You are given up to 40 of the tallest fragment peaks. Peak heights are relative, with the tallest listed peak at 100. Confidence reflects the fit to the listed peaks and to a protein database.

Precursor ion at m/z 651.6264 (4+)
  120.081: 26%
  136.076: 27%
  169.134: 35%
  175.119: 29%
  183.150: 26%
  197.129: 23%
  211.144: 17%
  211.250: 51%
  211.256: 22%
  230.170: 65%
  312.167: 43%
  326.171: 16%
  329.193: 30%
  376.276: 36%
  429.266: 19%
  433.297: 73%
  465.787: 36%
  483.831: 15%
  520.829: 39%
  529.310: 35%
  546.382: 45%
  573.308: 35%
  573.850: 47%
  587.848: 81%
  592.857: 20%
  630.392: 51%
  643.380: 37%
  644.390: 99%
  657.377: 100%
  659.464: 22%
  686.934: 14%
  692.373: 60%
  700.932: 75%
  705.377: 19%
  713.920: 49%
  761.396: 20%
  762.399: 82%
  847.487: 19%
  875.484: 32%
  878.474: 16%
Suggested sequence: [+229.1629]-DLDK[+229.1629]PFLLPVESVYSIPGR
Reliability: confident, 99%
Modified residues: a TMT 6/10/11-plex tag on the N-terminus and a TMT 6/10/11-plex tag on K4 | Calculated monoisotopic mass: 2602.4776 Da | Matched intensity: 42% | Species: Mus musculus | Measured neutral mass: 2602.476 Da | Stretches of unproven order: D1-D3, P5-F6, P9-E11, S12-V13, S15-I16, P17-G18
Peak annotations: immonium F at 120.081 | immonium Y at 136.076 | y1 at 175.119 | intact tag at 230.170 | y3-NH3 at 312.167 | int(PVE) at 326.171 | y3 at 329.193 | b4^2 at 465.787 | y5 at 529.310 | b3 at 573.308 | b6^2 at 587.848 | b7^2 at 644.390 | y6 at 692.373 | b8^2 at 700.932 | y8 at 878.474

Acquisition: Origin (species): Mus musculus. Experimental condition: material: liver. Cleaved with trypsin. Acquired on Q Exactive HF.